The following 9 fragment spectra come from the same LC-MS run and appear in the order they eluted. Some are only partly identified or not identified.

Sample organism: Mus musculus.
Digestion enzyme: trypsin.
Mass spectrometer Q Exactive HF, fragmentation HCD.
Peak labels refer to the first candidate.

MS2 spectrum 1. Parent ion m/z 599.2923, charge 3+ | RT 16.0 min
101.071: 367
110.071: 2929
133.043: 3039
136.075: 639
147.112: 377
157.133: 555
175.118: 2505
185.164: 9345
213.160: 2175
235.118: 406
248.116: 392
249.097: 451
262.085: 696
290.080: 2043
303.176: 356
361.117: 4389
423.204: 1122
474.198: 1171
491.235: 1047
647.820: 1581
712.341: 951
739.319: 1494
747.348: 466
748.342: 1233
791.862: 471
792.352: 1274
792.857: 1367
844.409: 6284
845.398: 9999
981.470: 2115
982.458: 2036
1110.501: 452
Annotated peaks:
  175.118 y1 +R
  303.176 y2 +Q
  748.342 y6
  845.398 y7 +P
  423.204 y7(2+)
  982.458 y8 +H
  1110.501 y9 +Q
  647.820 y11(2+) +AL
  712.341 y12(2+) +E
  792.352 y13(2+) +C[+57.0215]
  213.160 b2 +VL
  747.348 b13(2+)
  185.164 a2
  235.118 internal HP
  262.085 internal C[+57.0215]E-CO
  290.080 internal C[+57.0215]E
  361.117 internal C[+57.0215]EA
  101.071 immonium Q
  110.071 immonium H
  133.043 immonium C(cam)
  792.857 y13(2+)+i
Interpretation: VLC[+57.0215]EALQHPGC[+57.0215]N[+0.9840]IQR
Reliability: 70%
Could also be: VLC[+57.0215]EALQ[+0.9840]HPGC[+57.0215]NIQR - 10%; VLC[+57.0215]EALQHPGC[+57.0215]NIQ[+0.9840]R - 10%

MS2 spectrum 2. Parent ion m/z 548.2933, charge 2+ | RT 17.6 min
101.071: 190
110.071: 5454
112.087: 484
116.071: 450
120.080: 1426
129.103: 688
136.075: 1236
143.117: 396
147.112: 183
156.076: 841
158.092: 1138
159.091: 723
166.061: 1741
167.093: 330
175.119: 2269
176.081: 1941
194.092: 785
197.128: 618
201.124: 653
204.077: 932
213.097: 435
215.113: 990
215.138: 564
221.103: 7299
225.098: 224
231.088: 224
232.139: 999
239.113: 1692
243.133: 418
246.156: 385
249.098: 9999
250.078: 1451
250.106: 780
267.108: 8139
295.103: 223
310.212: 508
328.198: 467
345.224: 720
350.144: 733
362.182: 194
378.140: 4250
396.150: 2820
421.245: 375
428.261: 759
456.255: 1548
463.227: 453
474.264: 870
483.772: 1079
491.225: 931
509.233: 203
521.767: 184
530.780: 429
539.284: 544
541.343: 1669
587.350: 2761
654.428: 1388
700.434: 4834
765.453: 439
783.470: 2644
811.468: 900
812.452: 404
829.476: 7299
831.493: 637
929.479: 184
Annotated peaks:
  175.119 y1 +R
  232.139 y2 +G
  345.224 y3 +I
  474.264 y4 +T[+27.9949]
  587.350 y5 +L
  700.434 y6 +L
  829.476 y7 +E
  483.772 y8(2+) +H
  267.108 b2 +EH
  396.150 b3 +E
  509.233 b4 +L
  158.092 y1-NH3
  215.113 y2-NH3
  328.198 y3-NH3
  456.255 y4-H2O
  811.468 y7-H2O
  812.452 y7-NH3
  249.098 b2-H2O
  378.140 b3-H2O
  491.225 b4-H2O
  239.113 a2
  539.284 precursor-H2O(2+)
  215.138 internal EL-CO
  243.133 internal EL
  110.071 immonium H
  112.087 immonium R-NH3
Interpretation: EHELLT[+27.9949]IGR
Reliability: 90%
Modified residues: formylation on T6
Molecular formula: C47H78N14O16

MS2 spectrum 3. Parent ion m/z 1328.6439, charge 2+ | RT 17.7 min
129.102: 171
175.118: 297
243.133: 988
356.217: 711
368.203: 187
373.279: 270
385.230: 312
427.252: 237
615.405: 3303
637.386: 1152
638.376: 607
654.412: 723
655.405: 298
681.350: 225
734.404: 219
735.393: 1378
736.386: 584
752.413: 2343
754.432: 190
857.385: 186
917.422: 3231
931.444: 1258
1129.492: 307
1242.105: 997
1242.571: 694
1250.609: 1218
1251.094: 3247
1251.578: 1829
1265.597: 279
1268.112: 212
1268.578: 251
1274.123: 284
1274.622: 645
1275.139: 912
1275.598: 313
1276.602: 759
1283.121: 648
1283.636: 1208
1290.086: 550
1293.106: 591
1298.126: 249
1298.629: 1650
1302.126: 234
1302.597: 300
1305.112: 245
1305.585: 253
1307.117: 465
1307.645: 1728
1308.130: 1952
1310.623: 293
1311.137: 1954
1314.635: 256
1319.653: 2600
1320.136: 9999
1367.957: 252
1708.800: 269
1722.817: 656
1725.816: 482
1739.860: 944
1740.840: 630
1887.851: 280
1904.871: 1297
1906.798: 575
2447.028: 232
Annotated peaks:
  175.118 y1 +R
  917.422 y8
  1129.492 y10 +PD
  1904.871 y16
  427.252 b4
  637.386 b6 +PL
  752.413 b7 +D
  1739.860 b15
  1887.851 y16-NH3
  734.404 b7-H2O
  735.393 b7-NH3
  1722.817 b15-NH3
  1320.136 precursor-NH3(2+)
  368.203 internal GGRP
  681.350 internal PLDQVQ
Interpretation: RGGRPLDQVQC[+71.0371]VFPDTHVAC[+57.0215]SSR
Reliability: 35%
Could also be: another sequence or form - 65%

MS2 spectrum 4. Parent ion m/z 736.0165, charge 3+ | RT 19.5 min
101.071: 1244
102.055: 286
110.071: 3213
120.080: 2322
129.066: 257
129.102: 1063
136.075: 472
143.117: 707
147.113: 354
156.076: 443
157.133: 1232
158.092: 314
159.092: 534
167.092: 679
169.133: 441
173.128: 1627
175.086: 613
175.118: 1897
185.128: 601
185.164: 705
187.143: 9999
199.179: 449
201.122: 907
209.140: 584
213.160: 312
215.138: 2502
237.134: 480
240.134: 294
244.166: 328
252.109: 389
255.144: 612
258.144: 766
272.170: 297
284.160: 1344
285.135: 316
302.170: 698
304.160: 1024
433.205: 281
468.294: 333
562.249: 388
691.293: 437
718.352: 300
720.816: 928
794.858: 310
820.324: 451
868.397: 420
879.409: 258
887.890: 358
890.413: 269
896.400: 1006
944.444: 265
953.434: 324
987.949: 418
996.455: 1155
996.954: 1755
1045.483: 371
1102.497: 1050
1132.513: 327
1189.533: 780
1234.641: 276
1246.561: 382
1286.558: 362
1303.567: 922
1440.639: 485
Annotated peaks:
  175.118 y1 +R
  304.160 y2 +E
  433.205 y3 +E
  562.249 y4 +E
  691.293 y5 +E
  820.324 y6 +E
  1102.497 y8 +PK[+57.0215]
  1189.533 y9 +S
  1303.567 y10 +N
  1440.639 y11 +H
  720.816 y11(2+)
  896.400 y14(2+) +GFF
  996.455 y16(2+) +SL
  215.138 b2 +TL
  302.170 b3 +S
  158.092 y1-NH3
  1286.558 y10-NH3
  887.890 y14-NH3(2+)
  944.444 y15-NH3(2+)
  987.949 y16-NH3(2+)
  284.160 b3-H2O
  187.143 a2
  173.128 internal LS-CO
  201.122 internal LS
  240.134 internal SLG-H2O
  252.109 internal HN
  258.144 internal SLG
  285.135 internal FH
  102.055 immonium E
  110.071 immonium H
  120.080 immonium F
  996.954 y16(2+)+i
Interpretation: TLSLGFFHNSPK[+57.0215]EEEEER
Reliability: 70%
Could also be: another sequence or form - 30%

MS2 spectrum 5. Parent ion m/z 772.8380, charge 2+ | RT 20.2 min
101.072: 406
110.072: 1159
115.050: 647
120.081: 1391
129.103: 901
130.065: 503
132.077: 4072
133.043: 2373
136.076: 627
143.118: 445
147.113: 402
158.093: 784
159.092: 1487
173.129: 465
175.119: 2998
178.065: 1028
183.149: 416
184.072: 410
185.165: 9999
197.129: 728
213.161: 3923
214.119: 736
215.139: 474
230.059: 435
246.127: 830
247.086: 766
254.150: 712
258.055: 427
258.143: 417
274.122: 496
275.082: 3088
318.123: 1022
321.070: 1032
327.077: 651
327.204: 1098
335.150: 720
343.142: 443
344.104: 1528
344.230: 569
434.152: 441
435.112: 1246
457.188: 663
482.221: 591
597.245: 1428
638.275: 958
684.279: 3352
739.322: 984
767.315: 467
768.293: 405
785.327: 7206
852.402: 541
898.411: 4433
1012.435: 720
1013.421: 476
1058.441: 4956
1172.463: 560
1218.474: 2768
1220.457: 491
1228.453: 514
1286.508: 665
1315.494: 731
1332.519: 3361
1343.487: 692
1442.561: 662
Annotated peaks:
  175.119 y1 +R
  335.150 y2 +C[+57.0215]
  482.221 y3 +F
  597.245 y4 +S[+27.9949]
  684.279 y5 +S
  785.327 y6 +T
  898.411 y7 +L
  1058.441 y8 +C[+57.0215]
  1218.474 y9 +C[+57.0215]
  1332.519 y10 +N
  213.161 b2 +LV
  327.204 b3 +N
  158.093 y1-NH3
  318.123 y2-NH3
  767.315 y6-H2O
  768.293 y6-NH3
  1315.494 y10-NH3
  185.165 a2
  197.129 internal LT-H2O
  214.119 internal VN
  215.139 internal LT
  246.127 internal C[+57.0215]L-CO
  247.086 internal NC[+57.0215]-CO
  274.122 internal C[+57.0215]L
  275.082 internal NC[+57.0215]
  321.070 internal C[+57.0215]C[+57.0215]
  434.152 internal C[+57.0215]C[+57.0215]L
  435.112 internal NC[+57.0215]C[+57.0215]
  120.081 immonium F
  133.043 immonium C(cam)
Interpretation: LVNC[+57.0215]C[+57.0215]LTSS[+27.9949]FC[+57.0215]R
Reliability: 85%
Could also be: another sequence or form - 15%
Modified residues: carbamidomethylation on C4, carbamidomethylation on C5, formylation on S9 and carbamidomethylation on C11
Molecular formula: C62H101N19O21S3

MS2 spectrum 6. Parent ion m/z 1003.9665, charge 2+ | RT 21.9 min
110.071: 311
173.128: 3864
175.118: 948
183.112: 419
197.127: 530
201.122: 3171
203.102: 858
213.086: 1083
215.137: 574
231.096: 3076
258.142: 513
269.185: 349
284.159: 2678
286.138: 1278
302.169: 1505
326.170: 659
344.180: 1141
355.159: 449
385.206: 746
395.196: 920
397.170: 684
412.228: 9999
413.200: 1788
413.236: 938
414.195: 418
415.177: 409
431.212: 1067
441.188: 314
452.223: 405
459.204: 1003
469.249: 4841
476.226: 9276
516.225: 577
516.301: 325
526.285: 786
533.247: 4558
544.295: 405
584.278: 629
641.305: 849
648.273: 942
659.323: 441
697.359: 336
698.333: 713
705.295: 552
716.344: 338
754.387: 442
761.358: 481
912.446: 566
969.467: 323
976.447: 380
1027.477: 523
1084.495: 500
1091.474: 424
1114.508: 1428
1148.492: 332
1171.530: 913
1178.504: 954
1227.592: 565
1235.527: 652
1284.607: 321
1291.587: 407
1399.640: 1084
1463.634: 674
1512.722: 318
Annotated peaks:
  175.118 y1 +R
  476.226 y4 +PGM[+15.9949]
  648.273 y6 +GD
  761.358 y7 +L
  976.447 y9 +NT
  1091.474 y10 +D
  1178.504 y11 +S
  1291.587 y12 +L
  1463.634 y13 +D[+57.0215]
  201.122 b2 +SL
  302.169 b3 +T
  431.212 b4 +E
  544.295 b5 +L
  716.344 b6 +D[+57.0215]
  412.228 y4-CH4SO
  459.204 y4-NH3
  584.278 y6-CH4SO
  697.359 y7-CH4SO
  912.446 y9-CH4SO
  1027.477 y10-CH4SO
  1114.508 y11-CH4SO
  1227.592 y12-CH4SO
  1512.722 y14-CH4SO
  183.112 b2-H2O
  284.159 b3-H2O
  413.200 b4-H2O
  526.285 b5-H2O
  698.333 b6-H2O
  1399.640 b13-NH3
  173.128 a2
  516.301 a5
  197.127 internal LT-H2O
  203.102 internal TE-CO
  213.086 internal DP
  215.137 internal LT
  231.096 internal TE
  258.142 internal LD[+57.0215]-CO
  286.138 internal LD[+57.0215]
  326.170 internal LTE-H2O
  344.180 internal LTE
  397.170 internal ELD[+57.0215]-H2O
  415.177 internal ELD[+57.0215]
  516.225 internal TELD[+57.0215]
Interpretation: SLTELD[+57.0215]LSDNTLGDPGM[+15.9949]R
Reliability: 75%
Could also be: another sequence or form - 25%

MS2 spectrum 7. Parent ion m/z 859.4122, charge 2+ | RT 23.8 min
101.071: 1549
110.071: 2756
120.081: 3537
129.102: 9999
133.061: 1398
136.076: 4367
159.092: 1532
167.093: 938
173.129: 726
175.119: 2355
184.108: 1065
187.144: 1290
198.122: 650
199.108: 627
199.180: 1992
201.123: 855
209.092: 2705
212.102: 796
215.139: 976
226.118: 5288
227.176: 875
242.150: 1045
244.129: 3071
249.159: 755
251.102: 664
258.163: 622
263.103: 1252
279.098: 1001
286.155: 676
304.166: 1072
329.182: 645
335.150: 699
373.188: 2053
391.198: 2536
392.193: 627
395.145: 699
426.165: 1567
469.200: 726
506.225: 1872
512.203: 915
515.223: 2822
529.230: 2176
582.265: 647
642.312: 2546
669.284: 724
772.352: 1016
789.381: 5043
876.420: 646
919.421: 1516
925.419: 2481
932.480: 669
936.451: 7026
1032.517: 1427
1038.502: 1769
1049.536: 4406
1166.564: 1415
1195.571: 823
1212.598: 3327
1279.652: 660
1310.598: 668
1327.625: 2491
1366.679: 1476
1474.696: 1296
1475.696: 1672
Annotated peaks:
  175.119 y1 +R
  335.150 y2 +C[+57.0215]
  529.230 y3 +H[+57.0215]
  642.312 y4 +I
  789.381 y5 +F
  936.451 y6 +F
  1049.536 y7 +L
  1212.598 y8 +Y
  1327.625 y9 +D
  1474.696 y10 +F
  244.129 b2 +DK
  391.198 b3 +F
  506.225 b4 +D
  669.284 b5 +Y
  772.352 b11(2+)
  512.203 y3-NH3
  919.421 y6-NH3
  1032.517 y7-NH3
  1195.571 y8-NH3
  1310.598 y9-NH3
  226.118 b2-H2O
  373.188 b3-H2O
  251.102 internal DY-CO
  263.103 internal FD
  279.098 internal DY
  426.165 internal FDY
  110.071 immonium H
  120.081 immonium F
  136.076 immonium Y
  1475.696 y10+i
Interpretation: DKFDYLFFIH[+57.0215]C[+57.0215]R
Reliability: 90%
Modified residues: carbamidomethylation on H10 and carbamidomethylation on C11
Molecular formula: C81H112N20O20S

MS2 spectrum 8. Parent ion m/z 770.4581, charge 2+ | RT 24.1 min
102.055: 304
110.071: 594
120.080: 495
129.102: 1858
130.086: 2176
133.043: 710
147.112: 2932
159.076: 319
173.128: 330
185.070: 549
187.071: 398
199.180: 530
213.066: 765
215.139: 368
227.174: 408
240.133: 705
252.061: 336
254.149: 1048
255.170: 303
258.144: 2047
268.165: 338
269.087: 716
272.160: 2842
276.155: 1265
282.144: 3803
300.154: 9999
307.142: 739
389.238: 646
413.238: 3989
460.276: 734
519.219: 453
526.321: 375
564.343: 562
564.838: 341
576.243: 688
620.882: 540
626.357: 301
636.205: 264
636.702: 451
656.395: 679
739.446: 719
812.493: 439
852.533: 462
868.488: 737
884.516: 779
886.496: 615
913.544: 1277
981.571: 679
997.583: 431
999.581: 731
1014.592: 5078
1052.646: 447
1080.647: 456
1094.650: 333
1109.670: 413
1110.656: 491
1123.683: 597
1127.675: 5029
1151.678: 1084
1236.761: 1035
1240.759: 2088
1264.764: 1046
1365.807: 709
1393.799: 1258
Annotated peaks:
  147.112 y1 +K
  276.155 y2 +E
  389.238 y3 +L
  460.276 y4 +A
  656.395 y6 +PV
  812.493 y7 +R
  913.544 y8 +T
  1014.592 y9 +T
  1127.675 y10 +I
  564.343 y10(2+)
  1240.759 y11 +L
  620.882 y11(2+)
  187.071 b2 +[+27.9949]-AS
  300.154 b3 +L
  413.238 b4 +L
  526.321 b5 +I
  884.516 b8 +TTR
  981.571 b9 +P
  1080.647 b10 +V
  1151.678 b11 +A
  1264.764 b12 +L
  1393.799 b13 +E
  129.102 y1-H2O
  130.086 y1-NH3
  258.144 y2-H2O
  1109.670 y10-H2O
  1110.656 y10-NH3
  282.144 b3-H2O
  159.076 a2
  272.160 a3
  1052.646 a10
  1123.683 a11
  1236.761 a12
  1365.807 a13
  199.180 internal LL-CO
  215.139 internal IT
  227.174 internal LL
  268.165 internal PVA
  102.055 immonium E
Interpretation: [+27.9949]-ASLLITTRPVALEK
Reliability: 75%
Could also be: AS[+27.9949]LLITTRPVALEK - 10%; another sequence or form - 15%

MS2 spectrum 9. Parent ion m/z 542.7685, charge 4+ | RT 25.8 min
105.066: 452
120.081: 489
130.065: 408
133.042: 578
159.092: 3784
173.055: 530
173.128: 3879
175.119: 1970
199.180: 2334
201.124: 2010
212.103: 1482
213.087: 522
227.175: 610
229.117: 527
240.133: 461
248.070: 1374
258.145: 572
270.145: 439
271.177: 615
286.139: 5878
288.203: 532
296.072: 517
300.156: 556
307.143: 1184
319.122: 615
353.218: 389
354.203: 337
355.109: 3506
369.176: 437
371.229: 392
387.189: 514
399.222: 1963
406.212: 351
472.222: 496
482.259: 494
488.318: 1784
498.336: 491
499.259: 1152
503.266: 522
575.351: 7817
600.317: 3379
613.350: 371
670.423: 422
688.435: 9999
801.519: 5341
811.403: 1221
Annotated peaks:
  307.143 y2 +C[+57.0215]K
  406.212 y3 +V
  503.266 y4 +P
  600.317 y5 +P
  811.403 y7 +PN
  201.124 b2 +SL
  387.189 b4 +AD
  613.350 b6 +LI
  369.176 b4-H2O
  482.259 b5-H2O
  173.128 a2
  300.156 internal LAD
  133.042 immonium C(cam)
  159.092 immonium W
Interpretation: SLADLIVSC[+57.0215]WPDPNPPVC[+57.0215]K
Reliability: 90%
Modified residues: carbamidomethylation on C9 and carbamidomethylation on C18
Molecular formula: C96H150N24O29S2